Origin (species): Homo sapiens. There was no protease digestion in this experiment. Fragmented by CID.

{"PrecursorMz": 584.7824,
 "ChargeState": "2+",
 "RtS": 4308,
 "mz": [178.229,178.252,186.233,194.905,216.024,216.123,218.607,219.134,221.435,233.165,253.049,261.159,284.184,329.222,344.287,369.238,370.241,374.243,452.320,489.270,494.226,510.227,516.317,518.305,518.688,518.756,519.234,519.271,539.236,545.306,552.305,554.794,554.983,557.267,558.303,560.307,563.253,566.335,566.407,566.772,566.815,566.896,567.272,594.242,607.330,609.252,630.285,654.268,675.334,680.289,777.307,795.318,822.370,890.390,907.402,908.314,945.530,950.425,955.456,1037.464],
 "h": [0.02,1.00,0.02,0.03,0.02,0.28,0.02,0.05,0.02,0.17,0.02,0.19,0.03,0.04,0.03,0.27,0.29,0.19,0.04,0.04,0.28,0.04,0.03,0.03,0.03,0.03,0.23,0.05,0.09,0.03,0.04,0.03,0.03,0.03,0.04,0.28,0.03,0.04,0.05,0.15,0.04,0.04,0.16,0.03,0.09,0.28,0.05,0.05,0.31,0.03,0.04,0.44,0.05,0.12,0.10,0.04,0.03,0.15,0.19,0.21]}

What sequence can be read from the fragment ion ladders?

For the precursor at m/z 584.7824 in charge state 2+, the neutral mass is 1167.550 Da.

y fragments, read from the C-terminus, starting with one water and one proton (19.018):
y2 219.134: +200.116 = a gap consistent with L/I + S, or T + V
y4 494.226: +275.092 = a gap consistent with M(+15.99) + Q
y5 609.252: +115.026 = D
y6 680.289: +71.037 = A
y7 795.318: +115.029 = D
From the end of the y ladder to the whole peptide (MH+): 373.24 = a stretch of undetermined residues

We read the b series from the N-terminus, starting from a proton (1.007):
b2 261.159: +260.152 = a gap consistent with F + L/I
b3 374.243: +113.084 = L/I
b4 489.270: +115.027 = D
b5 560.307: +71.037 = A
b6 675.334: +115.027 = D
b7 822.370: +147.036 = M(+15.99)
b8 950.425: +128.055 = Q
b9 1037.464: +87.039 = S
Last b -> MH+ - H2O (whole peptide): 113.08 = L/I

These steps get as far as {260.152}LDADM[+15.9949]QSL, leaving the gaps open. Leu and Ile weigh the same, so both are written L.

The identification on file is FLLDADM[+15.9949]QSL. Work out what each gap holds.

FL weighs 260.152, for the gap of 260.152.
Peptide mass: 1167.548 Da (calculated).

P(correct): 0.99
Peak identities: 219.134 y2 | 494.226 y4 | 609.252 y5 | 680.289 y6 | 795.318 y7 | 261.159 b2 | 374.243 b3 | 489.270 b4 | 560.307 b5 | 675.334 b6 | 822.370 b7 | 950.425 b8 | 1037.464 b9 | 777.307 y7-H2O | 890.390 y8-H2O | 233.165 a2